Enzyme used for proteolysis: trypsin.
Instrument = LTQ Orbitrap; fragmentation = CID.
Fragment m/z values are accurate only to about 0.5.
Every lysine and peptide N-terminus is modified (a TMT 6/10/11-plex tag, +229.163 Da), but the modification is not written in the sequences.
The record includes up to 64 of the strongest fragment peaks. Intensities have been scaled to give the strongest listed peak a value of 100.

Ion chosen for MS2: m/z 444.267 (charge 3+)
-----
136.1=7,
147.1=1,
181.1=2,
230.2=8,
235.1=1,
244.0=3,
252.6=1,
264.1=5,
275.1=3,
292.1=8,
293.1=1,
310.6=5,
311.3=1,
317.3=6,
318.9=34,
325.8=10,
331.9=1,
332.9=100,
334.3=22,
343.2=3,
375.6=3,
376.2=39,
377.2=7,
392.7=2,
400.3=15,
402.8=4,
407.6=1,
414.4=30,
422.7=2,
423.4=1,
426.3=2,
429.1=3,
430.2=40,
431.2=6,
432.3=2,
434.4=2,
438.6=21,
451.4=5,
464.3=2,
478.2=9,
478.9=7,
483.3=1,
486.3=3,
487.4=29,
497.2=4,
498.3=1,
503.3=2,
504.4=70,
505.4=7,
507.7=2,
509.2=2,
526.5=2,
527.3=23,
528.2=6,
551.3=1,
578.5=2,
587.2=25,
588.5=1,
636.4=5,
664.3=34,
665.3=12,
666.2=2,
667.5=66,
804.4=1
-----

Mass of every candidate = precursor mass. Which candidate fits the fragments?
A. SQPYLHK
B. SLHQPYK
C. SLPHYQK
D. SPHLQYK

It is C, SLPHYQK. b and y ions matched: 4 for A, 8 for B, 16 for C and 10 for D.

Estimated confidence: confident, 99%
Labelled peaks:
mz,ion
376.2,y1 +K
504.4,y2 +Q
667.5,y3 +Y
334.3,y3++
804.4,y4 +H
402.8,y4++
451.4,y5++ +P
430.2,b2 +SL
527.3,b3 +P
664.3,b4 +H
332.9,b4++
414.4,b5++ +Y
478.2,b6++ +Q
486.3,y2-H2O
136.1,imm. Y
377.2,y1 isotope
431.2,b2 isotope
505.4,y2 isotope
528.2,b3 isotope
665.3,b4 isotope